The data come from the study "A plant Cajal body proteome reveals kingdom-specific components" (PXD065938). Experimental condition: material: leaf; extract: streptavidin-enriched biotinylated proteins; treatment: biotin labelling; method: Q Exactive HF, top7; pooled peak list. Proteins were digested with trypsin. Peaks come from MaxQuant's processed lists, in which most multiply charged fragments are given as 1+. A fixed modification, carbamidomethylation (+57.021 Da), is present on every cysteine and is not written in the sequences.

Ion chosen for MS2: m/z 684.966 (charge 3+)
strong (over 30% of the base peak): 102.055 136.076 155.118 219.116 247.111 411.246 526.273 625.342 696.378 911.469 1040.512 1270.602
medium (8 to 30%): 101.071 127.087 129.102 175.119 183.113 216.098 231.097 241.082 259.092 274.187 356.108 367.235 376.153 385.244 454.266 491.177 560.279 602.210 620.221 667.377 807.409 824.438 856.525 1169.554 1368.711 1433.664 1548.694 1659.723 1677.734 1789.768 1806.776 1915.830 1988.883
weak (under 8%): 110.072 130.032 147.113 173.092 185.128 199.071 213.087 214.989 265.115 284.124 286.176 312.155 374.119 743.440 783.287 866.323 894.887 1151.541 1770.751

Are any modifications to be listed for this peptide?
Yes; oxidation on M1.

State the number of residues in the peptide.
It contains 17 residues.

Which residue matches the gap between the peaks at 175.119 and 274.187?
The spacing comes out at 99.068. That corresponds to valine (V), residue mass 99.068.

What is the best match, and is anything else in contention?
{"M(+15.99)VEEDYTEESQAVDHVR": 0.99}

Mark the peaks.
* 219.116 = a2+
* 696.378 = y6+
* 911.469 = y8+
* 526.273 = y4+
* 411.246 = y3+
* 625.342 = y5+
* 136.076 = immonium Y
* 1040.512 = y9+
* 247.111 = b2+
* 1270.602 = y11+
* 102.055 = immonium E
* 175.119 = y1+
* 1169.554 = y10+
* 1806.776 = y15+
* 824.438 = y7+
* 376.153 = b3+
* 620.221 = b5+
* 1433.664 = y12+
* 1677.734 = y14+
* 216.098 = int SQ
* 1548.694 = y13+
* 274.187 = y2+
* 807.409 = y7-NH3+
* 1659.723 = y14-H2O+
* 259.092 = int EE
* 231.097 = int TE
* 602.210 = b5-H2O+
* 356.108 = int EED-H2O
* 183.113 = b2-CH4SO+
* 241.082 = int EE-H2O
* 101.071 = immonium Q
* 1151.541 = y10-H2O+
* 866.323 = b7-H2O+
* 110.072 = immonium H
* 783.287 = b6+
* 312.155 = b3-CH4SO+
* 894.887 = y15-H2O++
* 213.087 = int TE-H2O
* 374.119 = int EED

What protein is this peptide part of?
Clustered mitochondria protein homolog isoform X1 (LOC104234895, A0A1U7X404, Nicotiana sylvestris), residues 97 to 113; number of other genes with the same peptide: 2.